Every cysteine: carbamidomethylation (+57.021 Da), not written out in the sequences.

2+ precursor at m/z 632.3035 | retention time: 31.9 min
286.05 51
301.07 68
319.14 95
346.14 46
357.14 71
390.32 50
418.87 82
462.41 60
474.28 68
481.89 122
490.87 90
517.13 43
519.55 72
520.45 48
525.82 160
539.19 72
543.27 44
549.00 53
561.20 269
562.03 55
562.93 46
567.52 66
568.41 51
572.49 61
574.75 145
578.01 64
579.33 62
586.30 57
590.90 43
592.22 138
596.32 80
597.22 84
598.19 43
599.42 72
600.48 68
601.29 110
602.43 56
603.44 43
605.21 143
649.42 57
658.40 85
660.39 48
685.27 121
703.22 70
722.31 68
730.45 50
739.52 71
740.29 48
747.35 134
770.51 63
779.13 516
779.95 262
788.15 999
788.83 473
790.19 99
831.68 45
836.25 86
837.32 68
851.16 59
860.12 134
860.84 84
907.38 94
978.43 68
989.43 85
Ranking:
#1 [Formyl]-TGVACSVSQAQK [0.75]
#2 T[Formyl]GVACSVSQAQK [0.15]
Measured neutral mass: 1262.592 Da
Marked peaks (best match): 346.14: y3; 474.28: y4; 561.20: y5; 660.39: y6; 747.35: y7; 907.38: y8; 978.43: y9; 539.19: y10^2; 286.05: b3; 357.14: b4; 517.13: b5; 703.22: b7; 790.19: b8; 989.43: b10; 543.27: y5-H2O; 685.27: b7-H2O; 562.03: y5 M+1

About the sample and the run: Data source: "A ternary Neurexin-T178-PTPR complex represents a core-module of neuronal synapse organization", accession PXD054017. The study's record names Mus musculus and Rattus norvegicus. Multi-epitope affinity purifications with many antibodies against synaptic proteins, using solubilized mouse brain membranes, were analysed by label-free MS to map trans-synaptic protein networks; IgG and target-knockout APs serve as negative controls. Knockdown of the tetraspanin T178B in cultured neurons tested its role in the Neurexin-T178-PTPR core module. For digestion, trypsin was used. Precursors were fragmented using CID. Low-resolution MS/MS; allow 0.5 m/z on fragment masses.